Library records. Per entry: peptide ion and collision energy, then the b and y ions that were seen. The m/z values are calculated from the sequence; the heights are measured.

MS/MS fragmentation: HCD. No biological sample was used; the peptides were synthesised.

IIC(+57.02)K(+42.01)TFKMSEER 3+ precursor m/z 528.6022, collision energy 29
175.119:2 y1, 227.175:5 b2, 304.162:5 y2
390.189:1 y6^2+, 514.247:1 y8^2+, 520.236:4 y4
599.300:8 y9^2+, 651.277:5 y5, 679.316:100 y10^2+
735.858:44 y11^2+, 779.372:3 y6, 926.440:4 y7
1027.488:7 y8, 1197.593:2 y9

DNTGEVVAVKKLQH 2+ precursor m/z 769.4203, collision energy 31
156.077:100 y1, 230.077:19 b2, 331.125:8 b3
388.146:7 b4, 397.219:7 y3, 511.329:8 y9^2+
517.189:18 b5, 525.314:15 y4, 604.362:7 y11^2+
616.257:7 b6, 653.409:17 y5, 654.885:12 y12^2+
711.907:8 y13^2+, 752.478:15 y6, 823.515:35 y7
922.583:37 y8, 1021.652:16 y9, 1150.694:7 y10
1207.716:10 y11, 1382.764:13 b13

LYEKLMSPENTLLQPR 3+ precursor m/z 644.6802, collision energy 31
175.119:7 y1, 272.172:28 y2, 277.155:18 b2
400.230:25 y3, 406.197:6 b3, 513.314:100 y4
534.292:16 b4, 546.276:1 b9^2+, 577.812:2 y10^2+
626.398:49 y5, 647.376:12 b5, 653.821:5 b11^2+
727.446:32 y6, 763.922:4 y13^2+, 778.417:16 b6
828.443:7 y14^2+, 841.489:41 y7, 865.449:23 b7
909.975:2 y15^2+, 962.502:2 b8, 970.532:9 y8
1067.584:9 y9, 1091.544:8 b9, 1154.616:5 y10
1285.657:4 y11, 1306.635:2 b11

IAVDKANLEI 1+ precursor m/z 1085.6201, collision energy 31
185.128:38 b2, 284.197:19 b3, 399.224:36 b4
527.319:35 b5, 598.356:100 b6, 687.404:24 y6
712.399:72 b7, 802.430:18 y7, 825.483:81 b8
901.499:7 y8, 954.525:42 b9, 972.536:10 y9